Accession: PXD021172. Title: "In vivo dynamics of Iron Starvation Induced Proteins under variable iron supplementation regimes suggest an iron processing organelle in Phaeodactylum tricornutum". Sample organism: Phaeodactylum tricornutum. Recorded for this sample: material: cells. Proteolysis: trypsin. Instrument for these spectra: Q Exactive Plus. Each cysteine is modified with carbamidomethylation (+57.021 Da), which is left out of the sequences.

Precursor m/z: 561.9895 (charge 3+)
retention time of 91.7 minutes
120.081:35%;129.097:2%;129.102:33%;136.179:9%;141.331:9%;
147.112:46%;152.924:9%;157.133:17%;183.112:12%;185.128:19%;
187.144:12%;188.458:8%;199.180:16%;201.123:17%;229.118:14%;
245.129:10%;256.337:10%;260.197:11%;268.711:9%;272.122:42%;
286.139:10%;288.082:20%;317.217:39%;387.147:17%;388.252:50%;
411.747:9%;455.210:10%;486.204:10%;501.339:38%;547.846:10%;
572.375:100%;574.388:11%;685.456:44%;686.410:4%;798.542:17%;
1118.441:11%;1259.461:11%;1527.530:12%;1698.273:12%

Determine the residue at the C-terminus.
Lysine, K.

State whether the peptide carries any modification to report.
No, none to report.

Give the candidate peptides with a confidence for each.
LDDGVVDATLLAIAGLK
Certainty: secure

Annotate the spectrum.
* 129.10 = y1-H2O
* 147.11 = y1
* 157.13 = int(LA-CO)
* 185.13 = int(LA)
* 201.12 = a2
* 229.12 = b2
* 260.20 = y2
* 272.12 = int(DGV)
* 286.14 = int(VDA)
* 288.08 = int(DDG)
* 317.22 = y3
* 387.15 = int(DDGV)
* 388.25 = y4
* 501.34 = y5
* 572.38 = y6
* 685.46 = y7
* 798.54 = y8